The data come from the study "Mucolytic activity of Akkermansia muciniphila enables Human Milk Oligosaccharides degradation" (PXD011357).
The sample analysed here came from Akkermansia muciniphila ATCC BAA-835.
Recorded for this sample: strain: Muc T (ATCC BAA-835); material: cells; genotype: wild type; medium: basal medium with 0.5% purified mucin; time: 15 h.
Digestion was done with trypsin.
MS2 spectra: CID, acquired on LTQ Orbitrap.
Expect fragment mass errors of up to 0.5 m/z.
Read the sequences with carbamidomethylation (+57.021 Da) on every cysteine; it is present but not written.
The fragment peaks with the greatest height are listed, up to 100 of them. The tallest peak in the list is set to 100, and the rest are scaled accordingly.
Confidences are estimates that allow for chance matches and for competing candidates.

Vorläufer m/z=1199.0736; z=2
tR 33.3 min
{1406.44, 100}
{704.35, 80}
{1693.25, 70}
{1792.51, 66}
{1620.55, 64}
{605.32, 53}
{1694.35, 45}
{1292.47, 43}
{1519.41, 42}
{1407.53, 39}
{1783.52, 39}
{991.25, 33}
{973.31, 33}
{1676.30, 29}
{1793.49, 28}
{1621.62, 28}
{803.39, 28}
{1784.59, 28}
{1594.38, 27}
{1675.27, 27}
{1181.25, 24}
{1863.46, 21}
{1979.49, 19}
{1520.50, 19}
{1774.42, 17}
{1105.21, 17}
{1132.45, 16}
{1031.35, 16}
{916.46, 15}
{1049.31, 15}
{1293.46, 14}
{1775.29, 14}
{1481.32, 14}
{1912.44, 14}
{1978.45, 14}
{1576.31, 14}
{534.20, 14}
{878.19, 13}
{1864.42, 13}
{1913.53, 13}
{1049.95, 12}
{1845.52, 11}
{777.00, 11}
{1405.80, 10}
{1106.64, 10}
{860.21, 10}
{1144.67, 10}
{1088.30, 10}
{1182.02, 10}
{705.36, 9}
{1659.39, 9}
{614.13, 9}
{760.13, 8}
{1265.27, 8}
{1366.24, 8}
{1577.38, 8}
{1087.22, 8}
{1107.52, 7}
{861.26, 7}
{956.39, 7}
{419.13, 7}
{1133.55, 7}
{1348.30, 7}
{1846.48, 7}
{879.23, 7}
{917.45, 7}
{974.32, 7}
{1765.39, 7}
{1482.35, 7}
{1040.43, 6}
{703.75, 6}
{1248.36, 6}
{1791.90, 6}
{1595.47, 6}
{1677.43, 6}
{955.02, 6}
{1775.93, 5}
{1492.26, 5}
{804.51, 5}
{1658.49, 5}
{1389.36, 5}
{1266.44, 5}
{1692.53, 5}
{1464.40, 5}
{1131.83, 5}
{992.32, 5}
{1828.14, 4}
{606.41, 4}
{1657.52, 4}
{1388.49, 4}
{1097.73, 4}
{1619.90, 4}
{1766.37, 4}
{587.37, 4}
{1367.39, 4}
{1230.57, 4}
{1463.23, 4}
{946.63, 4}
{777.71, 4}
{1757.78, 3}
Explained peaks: y4 = 419.13, y5 +D = 534.20, y6 +A = 605.32, y7 +V = 704.35, y8 +V = 803.39, y9 +L = 916.46, y10 +D = 1031.35, y11 +T = 1132.45, y12 +C = 1292.47, y13 +N = 1406.44, y13++ = 703.75, y14 +L = 1519.41, y15 +T = 1620.55, y16 +Y = 1783.52, y17 +E = 1912.44, y19++ +GQ = 1049.31, b6 = 614.13, b7 +Y = 777.00, b8 +T = 878.19, b9 +L = 991.25, b10 +N = 1105.21, b11 +C = 1265.27, b12 +T = 1366.24, b13 +D = 1481.32, b14 +L = 1594.38, b16 +VV = 1792.51, b17 +A = 1863.46, b18 +D = 1978.45, y13-H2O = 1388.49, y13-NH3 = 1389.36, b8-H2O = 860.21, b9-H2O = 973.31, b10-H2O = 1087.22, b10-NH3 = 1088.30, b11-NH3 = 1248.36, b12-H2O = 1348.30, b13-NH3 = 1464.40, b17-H2O = 1845.52, y6 13C = 606.41, y7 13C = 705.36, y8 13C = 804.51, b8 13C = 879.23, y9 13C = 917.45, b9 13C = 992.32, y11 13C = 1133.55, b11 13C = 1266.44, y12 13C = 1293.46, b12 13C = 1367.39, y13 13C = 1407.53, b13 13C = 1482.35, y14 13C = 1520.50, b14 13C = 1595.47, y15 13C = 1621.62, y16 13C = 1784.59, b16 13C = 1793.49, b17-H2O 13C = 1846.48, b17 13C = 1864.42, y17 13C = 1913.53, b18 13C = 1979.49
First choice: ALDGQEYTLNCTDLVVADQSGK
Posterior probability: 99%
Intensity explained: 72%
Bond coverage: 15 of 21
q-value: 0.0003
Protein: Phenylalanine--tRNA ligase beta subunit (pheT, B2UP38)
Residues: 289-310
Neutral mass: 2396.133 Da
Residues the ladder does not order: A1-D3, G4-Q5, Q19-K22